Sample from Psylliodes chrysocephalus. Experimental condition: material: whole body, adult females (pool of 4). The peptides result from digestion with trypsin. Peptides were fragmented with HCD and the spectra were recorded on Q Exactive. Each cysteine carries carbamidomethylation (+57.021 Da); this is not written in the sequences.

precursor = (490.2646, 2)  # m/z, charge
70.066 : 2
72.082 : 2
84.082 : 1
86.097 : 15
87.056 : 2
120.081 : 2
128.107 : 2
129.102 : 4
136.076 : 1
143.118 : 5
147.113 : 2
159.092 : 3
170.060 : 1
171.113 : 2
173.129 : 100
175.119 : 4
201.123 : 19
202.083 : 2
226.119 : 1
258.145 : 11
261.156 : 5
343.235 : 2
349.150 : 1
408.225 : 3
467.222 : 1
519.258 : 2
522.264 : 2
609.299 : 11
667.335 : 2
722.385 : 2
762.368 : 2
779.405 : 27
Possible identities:
  SIGISNFNK - about even
  SIGLSNFNK - about even
These differ only by I and L, which have the same mass.
Annotated peaks, assuming the first:
m/z 173.129: a2
m/z 779.405: y7
m/z 201.123: b2
m/z 86.097: immonium L/I
m/z 609.299: y5
m/z 258.145: b3
m/z 143.118: int(IG-CO)
m/z 261.156: y2
m/z 129.102: y1-H2O
m/z 408.225: y3
m/z 87.056: immonium N
m/z 171.113: int(IG)
m/z 120.081: immonium F
m/z 202.083: int(SN)
m/z 722.385: y6
m/z 147.113: y1
m/z 522.264: y4
m/z 349.150: int(SNF)
m/z 84.082: immonium K-NH3